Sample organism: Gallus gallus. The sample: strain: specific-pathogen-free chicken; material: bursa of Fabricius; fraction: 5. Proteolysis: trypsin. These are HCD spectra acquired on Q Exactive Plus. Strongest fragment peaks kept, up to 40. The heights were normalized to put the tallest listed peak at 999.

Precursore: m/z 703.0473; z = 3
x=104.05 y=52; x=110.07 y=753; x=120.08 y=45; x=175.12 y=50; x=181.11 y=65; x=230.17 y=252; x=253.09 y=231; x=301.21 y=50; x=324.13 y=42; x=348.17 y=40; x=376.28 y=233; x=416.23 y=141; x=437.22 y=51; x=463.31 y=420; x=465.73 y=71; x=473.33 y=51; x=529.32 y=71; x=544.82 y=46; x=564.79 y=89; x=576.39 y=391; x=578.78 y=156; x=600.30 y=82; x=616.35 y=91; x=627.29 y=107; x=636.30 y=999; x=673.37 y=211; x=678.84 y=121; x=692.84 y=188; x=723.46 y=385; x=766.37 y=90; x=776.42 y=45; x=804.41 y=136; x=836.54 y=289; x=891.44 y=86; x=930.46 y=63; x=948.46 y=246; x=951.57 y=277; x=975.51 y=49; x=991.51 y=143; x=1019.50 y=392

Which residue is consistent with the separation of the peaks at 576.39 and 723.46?
That is a gap of 147.07, so it matches phenylalanine (F) (residue mass 147.07).

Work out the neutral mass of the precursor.
2106.120 Da, calculated as (m/z − 1.00728) × 3.

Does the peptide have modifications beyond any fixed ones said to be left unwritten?
Yes, it is modified: a TMT 6/10/11-plex tag on the N-terminus and a TMT 6/10/11-plex tag on K16.

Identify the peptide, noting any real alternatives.
[TMT6plex]-ADLSGMSGAHDLFLSK[TMT6plex], probability 0.99

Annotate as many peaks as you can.
104.05 is imm(M), 110.07 is imm(H), 120.08 is imm(F), 230.17 is tag ion, 253.09 is internal HD, 301.21 is b1, 324.13 is internal AHD, 376.28 is y1, 416.23 is b2, 463.31 is y2, 529.32 is b3, 544.82 is y7++, 576.39 is y3, 578.78 is b10++, 616.35 is b4, 627.29 is b11-H2O++, 636.30 is b11++, 673.37 is b5, 692.84 is b12++, 723.46 is y4, 766.37 is b13++, 776.42 is a6, 804.41 is b6, 836.54 is y5, 891.44 is b7, 930.46 is b8-H2O, 948.46 is b8, 951.57 is y6, 991.51 is a9, 1019.50 is b9

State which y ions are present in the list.
y1, y2, y3, y4, y5, y6 and y7.

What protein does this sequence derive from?
Serpin family B member 1 (SERPINB1, A0A8V0YIQ5), residues 302 to 317.